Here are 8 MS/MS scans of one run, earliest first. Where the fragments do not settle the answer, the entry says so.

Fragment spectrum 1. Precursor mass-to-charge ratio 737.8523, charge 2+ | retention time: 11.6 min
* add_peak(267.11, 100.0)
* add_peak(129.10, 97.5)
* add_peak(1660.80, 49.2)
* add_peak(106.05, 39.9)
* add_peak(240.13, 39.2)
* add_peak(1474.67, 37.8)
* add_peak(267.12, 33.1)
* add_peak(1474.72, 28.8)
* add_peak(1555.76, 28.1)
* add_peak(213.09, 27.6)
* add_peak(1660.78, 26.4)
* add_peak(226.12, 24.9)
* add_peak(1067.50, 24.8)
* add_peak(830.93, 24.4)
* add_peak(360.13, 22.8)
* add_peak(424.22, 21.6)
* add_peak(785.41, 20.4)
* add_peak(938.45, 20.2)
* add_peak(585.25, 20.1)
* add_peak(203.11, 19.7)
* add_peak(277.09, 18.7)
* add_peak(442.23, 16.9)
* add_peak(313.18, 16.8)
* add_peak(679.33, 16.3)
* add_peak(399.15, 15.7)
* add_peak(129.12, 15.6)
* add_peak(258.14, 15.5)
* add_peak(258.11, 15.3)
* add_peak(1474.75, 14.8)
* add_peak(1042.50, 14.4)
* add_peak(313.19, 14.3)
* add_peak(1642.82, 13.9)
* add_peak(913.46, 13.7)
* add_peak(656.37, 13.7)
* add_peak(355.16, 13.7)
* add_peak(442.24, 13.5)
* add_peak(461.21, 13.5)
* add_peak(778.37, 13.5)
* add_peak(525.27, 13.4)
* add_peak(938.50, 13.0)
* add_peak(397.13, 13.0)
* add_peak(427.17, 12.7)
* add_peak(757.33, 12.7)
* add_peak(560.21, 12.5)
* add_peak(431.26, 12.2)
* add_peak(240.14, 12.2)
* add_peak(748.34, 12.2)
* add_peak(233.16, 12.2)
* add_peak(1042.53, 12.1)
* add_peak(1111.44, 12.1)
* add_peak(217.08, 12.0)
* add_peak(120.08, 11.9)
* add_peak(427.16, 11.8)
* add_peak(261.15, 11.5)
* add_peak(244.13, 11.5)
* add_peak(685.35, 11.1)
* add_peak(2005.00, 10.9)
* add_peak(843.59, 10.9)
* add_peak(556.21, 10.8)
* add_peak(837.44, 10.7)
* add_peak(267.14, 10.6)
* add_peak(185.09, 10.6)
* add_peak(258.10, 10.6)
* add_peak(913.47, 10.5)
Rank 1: LFM(+15.99)ETSAKTSMNV
Posterior probability: 55%
Other contenders: another sequence or form (prob. 45%)
Peak identities: immonium F (120.08), a2 (233.16), y6 (679.33), y9 (938.45), y10 (1067.50)

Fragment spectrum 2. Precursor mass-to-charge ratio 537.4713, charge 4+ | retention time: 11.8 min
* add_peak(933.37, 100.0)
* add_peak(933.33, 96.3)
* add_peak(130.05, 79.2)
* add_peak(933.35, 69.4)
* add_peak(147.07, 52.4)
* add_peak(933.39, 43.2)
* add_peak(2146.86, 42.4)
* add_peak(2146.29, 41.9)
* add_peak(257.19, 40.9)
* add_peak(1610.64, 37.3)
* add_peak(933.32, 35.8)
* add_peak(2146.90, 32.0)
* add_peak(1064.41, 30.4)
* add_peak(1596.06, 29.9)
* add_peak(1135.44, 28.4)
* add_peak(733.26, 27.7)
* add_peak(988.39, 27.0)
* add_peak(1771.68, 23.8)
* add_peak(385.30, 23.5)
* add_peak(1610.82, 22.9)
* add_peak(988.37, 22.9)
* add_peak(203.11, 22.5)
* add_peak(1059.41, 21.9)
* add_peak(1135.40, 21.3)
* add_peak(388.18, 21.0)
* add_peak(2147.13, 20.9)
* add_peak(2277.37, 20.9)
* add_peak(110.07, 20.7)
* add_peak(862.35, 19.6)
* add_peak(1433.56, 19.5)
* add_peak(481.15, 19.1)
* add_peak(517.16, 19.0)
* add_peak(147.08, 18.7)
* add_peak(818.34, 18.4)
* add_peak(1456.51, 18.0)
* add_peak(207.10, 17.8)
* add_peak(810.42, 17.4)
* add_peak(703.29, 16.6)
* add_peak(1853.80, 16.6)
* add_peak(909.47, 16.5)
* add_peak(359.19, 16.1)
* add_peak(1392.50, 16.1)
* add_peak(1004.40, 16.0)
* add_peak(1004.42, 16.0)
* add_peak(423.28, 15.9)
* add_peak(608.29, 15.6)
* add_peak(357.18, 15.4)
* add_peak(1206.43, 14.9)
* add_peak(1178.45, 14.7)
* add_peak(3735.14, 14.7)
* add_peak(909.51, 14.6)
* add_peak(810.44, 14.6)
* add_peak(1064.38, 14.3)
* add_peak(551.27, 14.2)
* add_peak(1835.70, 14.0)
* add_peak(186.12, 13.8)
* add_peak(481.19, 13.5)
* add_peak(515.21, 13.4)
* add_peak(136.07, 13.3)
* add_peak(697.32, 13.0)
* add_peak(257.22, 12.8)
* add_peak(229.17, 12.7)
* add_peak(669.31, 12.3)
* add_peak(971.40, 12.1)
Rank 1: unknown

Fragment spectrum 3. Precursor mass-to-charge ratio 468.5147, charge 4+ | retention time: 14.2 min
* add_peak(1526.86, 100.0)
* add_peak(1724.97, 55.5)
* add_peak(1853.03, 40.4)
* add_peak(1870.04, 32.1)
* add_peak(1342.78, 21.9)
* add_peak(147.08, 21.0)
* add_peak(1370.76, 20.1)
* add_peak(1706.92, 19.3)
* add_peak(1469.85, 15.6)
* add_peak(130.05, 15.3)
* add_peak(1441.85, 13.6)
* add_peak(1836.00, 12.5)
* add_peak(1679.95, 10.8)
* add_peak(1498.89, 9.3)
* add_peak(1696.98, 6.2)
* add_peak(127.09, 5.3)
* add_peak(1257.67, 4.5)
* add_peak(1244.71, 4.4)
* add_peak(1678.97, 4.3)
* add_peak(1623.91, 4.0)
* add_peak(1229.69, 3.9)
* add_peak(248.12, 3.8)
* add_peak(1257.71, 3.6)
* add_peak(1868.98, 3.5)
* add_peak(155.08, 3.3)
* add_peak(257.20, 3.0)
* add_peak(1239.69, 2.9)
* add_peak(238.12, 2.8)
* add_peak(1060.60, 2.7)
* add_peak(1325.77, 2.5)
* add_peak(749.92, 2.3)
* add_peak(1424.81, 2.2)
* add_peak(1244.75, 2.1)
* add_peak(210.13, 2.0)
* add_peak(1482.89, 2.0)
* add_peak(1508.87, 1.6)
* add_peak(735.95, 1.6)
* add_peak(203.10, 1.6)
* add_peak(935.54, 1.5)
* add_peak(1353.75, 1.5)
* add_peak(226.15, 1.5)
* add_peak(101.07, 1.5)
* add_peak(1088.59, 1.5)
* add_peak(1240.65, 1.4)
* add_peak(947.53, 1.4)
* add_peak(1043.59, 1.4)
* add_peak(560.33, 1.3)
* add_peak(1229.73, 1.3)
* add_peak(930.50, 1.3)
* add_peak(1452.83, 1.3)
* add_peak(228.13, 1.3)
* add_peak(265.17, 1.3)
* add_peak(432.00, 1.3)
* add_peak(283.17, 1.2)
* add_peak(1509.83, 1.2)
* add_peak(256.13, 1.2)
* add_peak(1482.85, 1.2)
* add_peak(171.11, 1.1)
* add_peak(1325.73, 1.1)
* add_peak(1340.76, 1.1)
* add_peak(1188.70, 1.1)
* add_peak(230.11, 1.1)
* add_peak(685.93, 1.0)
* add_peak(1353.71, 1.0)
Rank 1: GPKPLFRRMSSLVGPTQ
Posterior probability: 99%
Calculated monoisotopic mass: 1870.0247 Da
Precursor mass error: +2.7 ppm
Bonds covered: 8 of 16
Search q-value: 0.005
Taxon: Homo sapiens
Peak identities: a2 (127.09), y1-NH3 (130.05), y1 (147.08), b2 (155.08), y2-H2O (230.11), internal GPT-H2O (238.12), y2 (248.12), internal GPT (256.13), b3-H2O (265.17), b3 (283.17), a11 (1229.69), b11-H2O (1239.69), b11-NH3 (1240.65), b11 (1257.67), a12 (1342.78), b12-NH3 (1353.75), b12 (1370.76), a13 (1441.85), b13-NH3 (1452.83), b13 (1469.85), b14-H2O (1508.87), b14-NH3 (1509.83), b14 (1526.86), b15 (1623.91), b16 (1724.97)

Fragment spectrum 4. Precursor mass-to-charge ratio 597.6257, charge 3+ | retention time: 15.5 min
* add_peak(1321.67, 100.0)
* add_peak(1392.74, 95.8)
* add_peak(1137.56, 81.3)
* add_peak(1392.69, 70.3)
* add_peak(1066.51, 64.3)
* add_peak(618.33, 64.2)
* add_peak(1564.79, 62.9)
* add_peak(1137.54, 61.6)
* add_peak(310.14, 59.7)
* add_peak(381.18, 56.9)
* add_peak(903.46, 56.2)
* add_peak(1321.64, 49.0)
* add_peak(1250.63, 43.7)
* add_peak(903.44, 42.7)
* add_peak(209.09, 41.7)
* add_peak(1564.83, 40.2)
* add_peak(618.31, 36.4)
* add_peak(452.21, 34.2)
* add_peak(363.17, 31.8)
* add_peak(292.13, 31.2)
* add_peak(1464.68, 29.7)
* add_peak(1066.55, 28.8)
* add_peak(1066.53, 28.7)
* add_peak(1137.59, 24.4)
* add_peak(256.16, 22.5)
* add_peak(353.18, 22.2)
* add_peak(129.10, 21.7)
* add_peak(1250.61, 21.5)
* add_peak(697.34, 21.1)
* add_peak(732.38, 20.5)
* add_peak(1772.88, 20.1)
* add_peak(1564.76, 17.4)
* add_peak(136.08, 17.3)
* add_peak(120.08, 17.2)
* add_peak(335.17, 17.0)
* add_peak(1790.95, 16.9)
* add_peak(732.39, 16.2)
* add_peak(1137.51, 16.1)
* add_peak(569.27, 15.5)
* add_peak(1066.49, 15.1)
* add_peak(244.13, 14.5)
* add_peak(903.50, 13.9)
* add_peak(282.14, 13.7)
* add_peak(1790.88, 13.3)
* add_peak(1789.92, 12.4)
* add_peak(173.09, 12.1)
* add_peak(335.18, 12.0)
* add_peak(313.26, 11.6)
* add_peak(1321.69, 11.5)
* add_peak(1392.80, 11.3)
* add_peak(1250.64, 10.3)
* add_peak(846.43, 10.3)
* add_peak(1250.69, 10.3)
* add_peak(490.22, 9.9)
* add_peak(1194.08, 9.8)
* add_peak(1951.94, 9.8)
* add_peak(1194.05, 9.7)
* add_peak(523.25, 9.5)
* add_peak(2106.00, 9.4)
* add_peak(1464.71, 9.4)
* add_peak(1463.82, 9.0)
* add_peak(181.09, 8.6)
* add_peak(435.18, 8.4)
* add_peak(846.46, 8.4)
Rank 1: unidentified

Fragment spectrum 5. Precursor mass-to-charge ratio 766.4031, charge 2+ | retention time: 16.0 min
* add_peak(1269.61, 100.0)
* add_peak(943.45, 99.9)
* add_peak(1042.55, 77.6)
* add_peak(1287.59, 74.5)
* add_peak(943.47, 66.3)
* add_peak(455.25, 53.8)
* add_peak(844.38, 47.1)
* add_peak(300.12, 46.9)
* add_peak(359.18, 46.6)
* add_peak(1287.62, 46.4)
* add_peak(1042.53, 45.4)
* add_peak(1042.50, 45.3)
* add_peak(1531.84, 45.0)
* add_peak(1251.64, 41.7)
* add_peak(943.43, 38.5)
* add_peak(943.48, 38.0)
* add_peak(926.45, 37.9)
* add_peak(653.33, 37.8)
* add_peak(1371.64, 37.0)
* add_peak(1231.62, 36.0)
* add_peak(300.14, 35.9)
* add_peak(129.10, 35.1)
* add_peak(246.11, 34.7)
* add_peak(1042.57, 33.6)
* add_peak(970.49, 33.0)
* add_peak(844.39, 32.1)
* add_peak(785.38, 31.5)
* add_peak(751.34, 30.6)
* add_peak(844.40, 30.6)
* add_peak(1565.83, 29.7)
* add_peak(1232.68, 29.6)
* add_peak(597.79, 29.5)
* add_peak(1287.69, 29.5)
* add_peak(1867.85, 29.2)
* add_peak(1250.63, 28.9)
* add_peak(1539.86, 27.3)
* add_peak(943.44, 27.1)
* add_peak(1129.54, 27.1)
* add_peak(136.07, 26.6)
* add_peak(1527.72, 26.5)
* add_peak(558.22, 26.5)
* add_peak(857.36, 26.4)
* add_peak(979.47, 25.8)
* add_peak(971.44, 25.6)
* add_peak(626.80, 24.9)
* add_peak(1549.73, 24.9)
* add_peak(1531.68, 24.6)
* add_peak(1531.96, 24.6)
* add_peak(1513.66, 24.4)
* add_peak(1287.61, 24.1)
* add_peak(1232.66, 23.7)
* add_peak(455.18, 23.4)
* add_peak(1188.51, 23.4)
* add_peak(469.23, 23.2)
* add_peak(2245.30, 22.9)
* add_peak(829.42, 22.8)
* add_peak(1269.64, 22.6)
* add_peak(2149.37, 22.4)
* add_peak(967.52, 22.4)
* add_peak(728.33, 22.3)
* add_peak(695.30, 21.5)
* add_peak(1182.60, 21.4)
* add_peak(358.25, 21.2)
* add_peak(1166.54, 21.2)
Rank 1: no confident match

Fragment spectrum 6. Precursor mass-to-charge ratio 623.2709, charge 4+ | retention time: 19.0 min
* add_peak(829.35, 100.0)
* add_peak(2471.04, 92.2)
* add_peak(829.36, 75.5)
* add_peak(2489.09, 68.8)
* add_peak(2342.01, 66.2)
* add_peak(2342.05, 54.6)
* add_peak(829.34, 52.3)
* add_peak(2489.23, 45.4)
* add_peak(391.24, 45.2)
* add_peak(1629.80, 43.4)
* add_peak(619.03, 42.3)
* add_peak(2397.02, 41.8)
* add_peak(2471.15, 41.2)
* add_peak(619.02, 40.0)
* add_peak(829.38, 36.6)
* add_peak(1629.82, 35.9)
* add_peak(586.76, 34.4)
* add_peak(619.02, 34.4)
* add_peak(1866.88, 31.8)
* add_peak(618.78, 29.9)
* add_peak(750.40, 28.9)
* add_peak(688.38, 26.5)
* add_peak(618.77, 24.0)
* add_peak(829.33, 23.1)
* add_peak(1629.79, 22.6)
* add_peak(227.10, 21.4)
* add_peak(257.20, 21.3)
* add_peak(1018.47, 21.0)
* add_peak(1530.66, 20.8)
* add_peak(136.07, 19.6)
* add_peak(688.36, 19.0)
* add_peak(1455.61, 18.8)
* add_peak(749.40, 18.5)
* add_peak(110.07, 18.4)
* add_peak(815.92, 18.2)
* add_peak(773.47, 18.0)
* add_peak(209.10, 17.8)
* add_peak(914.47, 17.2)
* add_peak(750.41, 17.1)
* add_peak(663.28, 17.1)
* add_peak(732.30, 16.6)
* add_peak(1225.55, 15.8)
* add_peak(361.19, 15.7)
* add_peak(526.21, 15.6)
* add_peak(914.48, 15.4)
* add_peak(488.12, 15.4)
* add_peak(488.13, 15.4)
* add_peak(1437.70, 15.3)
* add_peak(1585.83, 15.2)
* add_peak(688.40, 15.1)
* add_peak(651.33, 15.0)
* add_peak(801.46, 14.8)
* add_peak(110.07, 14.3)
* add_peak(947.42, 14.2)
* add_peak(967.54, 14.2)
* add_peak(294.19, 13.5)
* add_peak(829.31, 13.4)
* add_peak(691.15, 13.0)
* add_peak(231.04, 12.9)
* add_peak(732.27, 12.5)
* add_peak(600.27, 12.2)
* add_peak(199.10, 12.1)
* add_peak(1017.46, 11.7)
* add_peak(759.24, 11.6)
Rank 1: none found

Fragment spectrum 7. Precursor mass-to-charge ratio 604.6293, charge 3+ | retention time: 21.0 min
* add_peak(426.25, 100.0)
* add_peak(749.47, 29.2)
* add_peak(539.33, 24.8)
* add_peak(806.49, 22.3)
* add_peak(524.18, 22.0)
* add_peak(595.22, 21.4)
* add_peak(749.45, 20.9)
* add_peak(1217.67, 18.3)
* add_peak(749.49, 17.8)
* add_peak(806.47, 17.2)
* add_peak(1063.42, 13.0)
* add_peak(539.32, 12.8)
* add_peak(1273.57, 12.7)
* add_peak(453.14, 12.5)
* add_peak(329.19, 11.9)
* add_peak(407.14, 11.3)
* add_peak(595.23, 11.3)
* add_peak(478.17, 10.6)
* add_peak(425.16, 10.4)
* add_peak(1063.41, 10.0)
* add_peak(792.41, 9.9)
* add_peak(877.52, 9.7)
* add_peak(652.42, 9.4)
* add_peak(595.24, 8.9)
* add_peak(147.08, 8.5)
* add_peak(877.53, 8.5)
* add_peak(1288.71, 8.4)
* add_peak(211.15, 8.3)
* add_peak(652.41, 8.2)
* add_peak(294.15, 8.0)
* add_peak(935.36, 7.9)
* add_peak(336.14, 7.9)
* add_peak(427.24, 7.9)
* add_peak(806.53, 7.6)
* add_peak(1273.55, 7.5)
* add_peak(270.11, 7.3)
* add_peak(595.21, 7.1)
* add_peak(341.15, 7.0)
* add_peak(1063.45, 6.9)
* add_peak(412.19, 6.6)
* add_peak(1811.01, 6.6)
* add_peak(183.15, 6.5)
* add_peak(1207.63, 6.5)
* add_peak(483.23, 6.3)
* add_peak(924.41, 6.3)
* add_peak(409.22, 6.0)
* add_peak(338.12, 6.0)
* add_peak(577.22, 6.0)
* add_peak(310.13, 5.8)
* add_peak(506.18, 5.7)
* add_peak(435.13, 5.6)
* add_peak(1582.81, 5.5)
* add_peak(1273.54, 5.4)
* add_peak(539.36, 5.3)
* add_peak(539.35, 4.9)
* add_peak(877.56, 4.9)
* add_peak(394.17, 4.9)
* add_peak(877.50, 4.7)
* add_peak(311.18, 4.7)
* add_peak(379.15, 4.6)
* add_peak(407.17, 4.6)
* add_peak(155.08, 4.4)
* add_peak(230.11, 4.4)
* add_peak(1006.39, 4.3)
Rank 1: unassigned

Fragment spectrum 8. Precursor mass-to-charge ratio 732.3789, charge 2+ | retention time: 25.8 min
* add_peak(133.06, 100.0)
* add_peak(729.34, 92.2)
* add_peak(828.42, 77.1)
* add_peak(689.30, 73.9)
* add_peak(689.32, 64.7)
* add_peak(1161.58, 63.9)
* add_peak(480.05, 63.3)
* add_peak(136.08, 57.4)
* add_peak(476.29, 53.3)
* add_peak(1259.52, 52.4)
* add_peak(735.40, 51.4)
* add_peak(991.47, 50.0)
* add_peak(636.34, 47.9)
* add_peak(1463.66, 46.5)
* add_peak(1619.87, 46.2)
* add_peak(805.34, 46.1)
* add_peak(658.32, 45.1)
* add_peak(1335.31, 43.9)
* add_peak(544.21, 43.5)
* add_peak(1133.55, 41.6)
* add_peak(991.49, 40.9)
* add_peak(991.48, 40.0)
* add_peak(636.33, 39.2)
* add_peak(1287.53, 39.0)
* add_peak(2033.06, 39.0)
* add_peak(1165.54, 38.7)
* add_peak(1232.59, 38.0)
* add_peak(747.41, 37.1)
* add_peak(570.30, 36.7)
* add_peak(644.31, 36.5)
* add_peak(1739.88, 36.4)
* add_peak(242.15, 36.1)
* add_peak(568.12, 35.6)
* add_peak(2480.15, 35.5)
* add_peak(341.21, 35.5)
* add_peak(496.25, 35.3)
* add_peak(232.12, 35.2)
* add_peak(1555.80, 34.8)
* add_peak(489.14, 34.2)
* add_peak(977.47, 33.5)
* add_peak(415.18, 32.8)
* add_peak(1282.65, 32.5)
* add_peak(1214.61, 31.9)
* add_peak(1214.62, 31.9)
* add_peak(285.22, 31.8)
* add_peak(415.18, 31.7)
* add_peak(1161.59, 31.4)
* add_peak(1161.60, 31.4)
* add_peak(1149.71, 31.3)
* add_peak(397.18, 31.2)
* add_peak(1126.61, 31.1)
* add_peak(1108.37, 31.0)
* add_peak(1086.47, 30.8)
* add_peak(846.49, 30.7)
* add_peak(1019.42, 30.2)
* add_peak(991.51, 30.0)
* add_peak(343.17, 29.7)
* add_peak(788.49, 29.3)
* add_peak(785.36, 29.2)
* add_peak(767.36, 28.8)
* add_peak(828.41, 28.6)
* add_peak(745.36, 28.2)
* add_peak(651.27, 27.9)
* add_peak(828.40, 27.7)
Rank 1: AVDEASGVVYLGAVN
Posterior probability: 90%
Calculated monoisotopic mass: 1462.7304 Da
Precursor mass error: +8.8 ppm
Bonds covered: 7 of 14
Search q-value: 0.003
Taxon: Homo sapiens
Peak identities: y1 (133.06), immonium Y (136.08), internal VDEA (415.18), b4 (415.18), y6 (636.34), b8 (729.34), y7 (735.40), b9 (828.41), b10 (991.47), b12 (1161.58), b13-H2O (1214.61), b13 (1232.59)

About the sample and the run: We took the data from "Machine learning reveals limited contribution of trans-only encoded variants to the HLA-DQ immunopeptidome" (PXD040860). The sample was sourced from Homo sapiens. HLA-DQ-bound peptides were purified with an HLA-DQ-specific antibody from 16 HLA-homozygous B lymphoblastoid cell lines covering 14 frequent HLA-DQ molecules. The data were used to train and evaluate a peptide presentation predictor and to test whether trans-only HLA-DQ alpha/beta variants contribute to the HLA-DQ immunopeptidome. Each cell line's eluate was fractionated by reversed-phase HPLC, and each fraction was run separately. No protease was used to prepare these peptides. Data acquired on TripleTOF 5600.